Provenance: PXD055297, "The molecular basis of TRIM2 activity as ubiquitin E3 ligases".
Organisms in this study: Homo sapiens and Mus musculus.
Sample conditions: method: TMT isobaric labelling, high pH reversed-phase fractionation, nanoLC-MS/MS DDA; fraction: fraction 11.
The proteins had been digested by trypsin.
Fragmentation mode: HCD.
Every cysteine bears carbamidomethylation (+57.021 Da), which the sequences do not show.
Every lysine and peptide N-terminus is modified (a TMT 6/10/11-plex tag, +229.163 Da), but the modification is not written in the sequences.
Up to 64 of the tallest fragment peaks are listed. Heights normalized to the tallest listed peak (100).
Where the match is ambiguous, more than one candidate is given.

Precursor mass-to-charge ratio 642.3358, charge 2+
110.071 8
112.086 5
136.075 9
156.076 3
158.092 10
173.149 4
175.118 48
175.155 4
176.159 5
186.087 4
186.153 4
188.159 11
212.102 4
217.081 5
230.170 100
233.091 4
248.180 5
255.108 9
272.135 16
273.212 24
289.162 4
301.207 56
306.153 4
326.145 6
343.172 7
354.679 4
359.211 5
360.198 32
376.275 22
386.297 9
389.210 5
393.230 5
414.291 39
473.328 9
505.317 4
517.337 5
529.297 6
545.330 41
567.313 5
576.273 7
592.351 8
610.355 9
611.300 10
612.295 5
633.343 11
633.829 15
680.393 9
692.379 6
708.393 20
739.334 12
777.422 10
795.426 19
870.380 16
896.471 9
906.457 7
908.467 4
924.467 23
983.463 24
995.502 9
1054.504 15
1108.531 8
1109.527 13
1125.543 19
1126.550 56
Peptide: ALMYSEANR
Match confidence: 99%
Competing matches: none
Modified residues: only the fixed ones
Calculated mass: 1282.6543 Da
Precursor mass error: +2.2 ppm
Backbone bonds with an ion: 8 of 8
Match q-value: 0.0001
Protein's organism: Mus musculus
Order not shown by the fragments: none
Interpreted peaks: 112.086 is R-NH3 immonium, 136.075 is Y immonium, 158.092 is y1-NH3, 175.118 is y1, 186.087 is AN internal, 217.081 is SE internal, 230.170 is tag ion, 272.135 is y2-NH3, 273.212 is a1, 289.162 is y2, 301.207 is b1, 343.172 is y3-NH3, 360.198 is y3, 386.297 is a2, 414.291 is b2, 517.337 is a3, 545.330 is b3, 576.273 is y5, 708.393 is b4, 739.334 is y6, 777.422 is b5-H2O, 795.426 is b5, 870.380 is y7, 896.471 is a6, 906.457 is b6-H2O, 924.467 is b6, 983.463 is y8, 995.502 is b7